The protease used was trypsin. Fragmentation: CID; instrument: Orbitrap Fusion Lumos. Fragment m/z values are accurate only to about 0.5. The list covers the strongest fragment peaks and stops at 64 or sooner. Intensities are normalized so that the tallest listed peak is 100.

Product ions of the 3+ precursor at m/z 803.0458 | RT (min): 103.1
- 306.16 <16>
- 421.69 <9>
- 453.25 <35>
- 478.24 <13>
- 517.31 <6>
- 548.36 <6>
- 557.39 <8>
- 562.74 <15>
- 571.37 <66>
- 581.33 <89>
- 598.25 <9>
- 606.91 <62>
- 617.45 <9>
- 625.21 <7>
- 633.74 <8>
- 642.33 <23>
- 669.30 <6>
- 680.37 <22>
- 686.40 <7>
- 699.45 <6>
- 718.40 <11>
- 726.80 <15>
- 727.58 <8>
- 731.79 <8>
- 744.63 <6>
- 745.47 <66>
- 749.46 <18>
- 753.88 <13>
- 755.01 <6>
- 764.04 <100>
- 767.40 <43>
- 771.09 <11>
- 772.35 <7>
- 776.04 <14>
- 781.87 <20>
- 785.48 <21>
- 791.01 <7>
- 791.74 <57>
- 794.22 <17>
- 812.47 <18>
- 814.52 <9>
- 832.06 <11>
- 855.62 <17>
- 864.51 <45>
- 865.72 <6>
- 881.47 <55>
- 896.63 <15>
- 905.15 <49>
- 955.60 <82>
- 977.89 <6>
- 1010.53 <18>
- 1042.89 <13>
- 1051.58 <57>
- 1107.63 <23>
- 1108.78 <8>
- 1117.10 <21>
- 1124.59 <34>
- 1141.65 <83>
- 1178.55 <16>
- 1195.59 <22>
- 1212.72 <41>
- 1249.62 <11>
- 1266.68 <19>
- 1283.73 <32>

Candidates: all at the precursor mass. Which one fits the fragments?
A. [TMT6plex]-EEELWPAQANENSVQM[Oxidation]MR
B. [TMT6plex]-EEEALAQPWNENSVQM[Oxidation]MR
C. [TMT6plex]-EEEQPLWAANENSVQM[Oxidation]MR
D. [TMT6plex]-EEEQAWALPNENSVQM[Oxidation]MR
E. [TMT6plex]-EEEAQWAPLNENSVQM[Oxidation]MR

[TMT6plex]-EEEQPLWAANENSVQM[Oxidation]MR, candidate C. b and y ions with a match: 14 for A, 11 for B, 21 for C, 13 for D and 11 for E.

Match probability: 0.90
Runners-up: [TMT6plex]-EEEQPLWAANENSVQMM[Oxidation]R (0.05)
Peak assignments for the first candidate: 306.16 (y2+); 453.25 (y3+); 562.74 (y9++); 571.37 (b7++); 581.33 (y4+); 598.25 (y10++); 606.91 (b8++); 617.45 (b3+); 633.74 (y11++ or b9-H2O++); 642.33 (b9++); 680.37 (y5+); 699.45 (b10++); 726.80 (y12++); 745.47 (b4+); 749.46 (y6-H2O+); 764.04 (b11++); 767.40 (y6+); 814.52 (a5+); 832.06 (y14++); 855.62 (b13-H2O++); 864.51 (b13++); 881.47 (y7+); 905.15 (b14-H2O++); 955.60 (b6+); 1010.53 (y8+); 1051.58 (b16++); 1117.10 (b17++); 1124.59 (y9+); 1141.65 (b7+); 1178.55 (y10-NH3+); 1195.59 (y10+); 1212.72 (b8+); 1249.62 (y11-NH3+); 1266.68 (y11+); 1283.73 (b9+)